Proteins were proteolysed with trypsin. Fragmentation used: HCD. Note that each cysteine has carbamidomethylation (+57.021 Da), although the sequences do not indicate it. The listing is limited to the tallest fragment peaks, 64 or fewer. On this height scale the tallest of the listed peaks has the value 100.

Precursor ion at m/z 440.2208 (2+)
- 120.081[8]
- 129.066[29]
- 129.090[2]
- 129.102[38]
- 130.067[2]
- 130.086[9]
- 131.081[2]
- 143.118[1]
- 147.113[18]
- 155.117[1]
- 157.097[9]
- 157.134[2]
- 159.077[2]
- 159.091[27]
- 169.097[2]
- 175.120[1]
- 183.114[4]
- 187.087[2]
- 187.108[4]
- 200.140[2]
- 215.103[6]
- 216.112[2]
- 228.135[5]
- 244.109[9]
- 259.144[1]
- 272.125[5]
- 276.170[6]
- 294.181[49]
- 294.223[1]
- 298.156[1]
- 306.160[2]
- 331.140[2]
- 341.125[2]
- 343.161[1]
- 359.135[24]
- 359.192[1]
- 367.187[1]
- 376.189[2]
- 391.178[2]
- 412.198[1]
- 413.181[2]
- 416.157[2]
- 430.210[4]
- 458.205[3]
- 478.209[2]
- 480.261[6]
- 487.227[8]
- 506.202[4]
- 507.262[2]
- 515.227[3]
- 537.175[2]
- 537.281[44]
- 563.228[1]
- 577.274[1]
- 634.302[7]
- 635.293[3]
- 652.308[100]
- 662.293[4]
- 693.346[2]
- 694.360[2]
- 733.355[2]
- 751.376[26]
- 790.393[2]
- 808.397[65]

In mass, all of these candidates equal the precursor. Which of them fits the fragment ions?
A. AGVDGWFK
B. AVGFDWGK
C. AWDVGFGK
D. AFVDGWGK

A
Matching b and y ions: 11 for A, 4 for B, 2 for C and 2 for D.

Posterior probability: 0.99
Peaks accounted for: 120.081 is imm. F; 129.066 is b2; 129.102 is y1-18; 130.086 is y1-17; 147.113 is y1; 157.097 is int GV; 159.091 is imm. W; 187.108 is int VD-28; 200.140 is a3; 215.103 is int VD; 216.112 is int GW-28; 228.135 is b3; 244.109 is int GW; 272.125 is int GVD; 276.170 is y2-18; 294.181 is y2; 343.161 is b4; 359.135 is int DGW; 367.187 is y6-18^2; 376.189 is y6^2; 391.178 is int GWF; 458.205 is int VDGW; 480.261 is y3; 506.202 is int DGWF; 537.281 is y4; 634.302 is y5-18; 652.308 is y5; 751.376 is y6; 790.393 is y7-18; 808.397 is y7